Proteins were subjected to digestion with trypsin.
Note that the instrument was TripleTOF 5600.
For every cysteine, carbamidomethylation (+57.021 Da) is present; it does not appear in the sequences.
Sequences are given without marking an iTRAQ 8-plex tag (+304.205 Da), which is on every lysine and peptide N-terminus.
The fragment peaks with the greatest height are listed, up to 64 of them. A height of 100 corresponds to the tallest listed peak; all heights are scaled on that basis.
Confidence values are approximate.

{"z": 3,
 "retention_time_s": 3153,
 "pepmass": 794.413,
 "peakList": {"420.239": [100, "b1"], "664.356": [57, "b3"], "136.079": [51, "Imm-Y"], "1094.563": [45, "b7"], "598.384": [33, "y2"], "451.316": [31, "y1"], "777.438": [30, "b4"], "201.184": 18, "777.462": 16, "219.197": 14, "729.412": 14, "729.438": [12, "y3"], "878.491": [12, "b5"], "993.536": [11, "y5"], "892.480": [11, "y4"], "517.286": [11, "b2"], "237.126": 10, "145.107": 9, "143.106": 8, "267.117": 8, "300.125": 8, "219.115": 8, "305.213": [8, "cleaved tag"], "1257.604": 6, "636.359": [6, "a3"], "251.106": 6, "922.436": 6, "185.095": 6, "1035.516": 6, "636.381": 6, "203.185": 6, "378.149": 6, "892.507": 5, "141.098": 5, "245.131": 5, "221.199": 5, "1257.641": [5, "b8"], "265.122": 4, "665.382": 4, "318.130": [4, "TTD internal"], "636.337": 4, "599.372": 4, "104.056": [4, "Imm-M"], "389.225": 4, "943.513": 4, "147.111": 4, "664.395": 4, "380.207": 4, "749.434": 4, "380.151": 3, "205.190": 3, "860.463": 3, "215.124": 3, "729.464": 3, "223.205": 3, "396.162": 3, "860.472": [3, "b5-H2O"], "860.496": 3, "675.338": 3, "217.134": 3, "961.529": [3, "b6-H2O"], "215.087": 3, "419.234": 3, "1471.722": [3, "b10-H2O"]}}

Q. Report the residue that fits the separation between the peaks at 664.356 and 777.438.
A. It works out to 113.082, which fits leucine or isoleucine (L/I) (residue mass 113.084).

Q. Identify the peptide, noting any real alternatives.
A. DPFITTDYMTYMFK, 0.99

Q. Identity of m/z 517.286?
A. You are looking at b2 at m/z 517.286, which corresponds to the first 2 residues (DP), charge 1+.

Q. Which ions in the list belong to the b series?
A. b1, b2, b3, b4, b5, b7 and b8.

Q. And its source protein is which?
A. Glyceraldehyde-3-phosphate dehydrogenase (Ahy_B08g088981, A0A444XWG6), residues 35 to 48 (not unique: other genes encoding it, 1).

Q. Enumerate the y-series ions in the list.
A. y1, y2, y3, y4 and y5.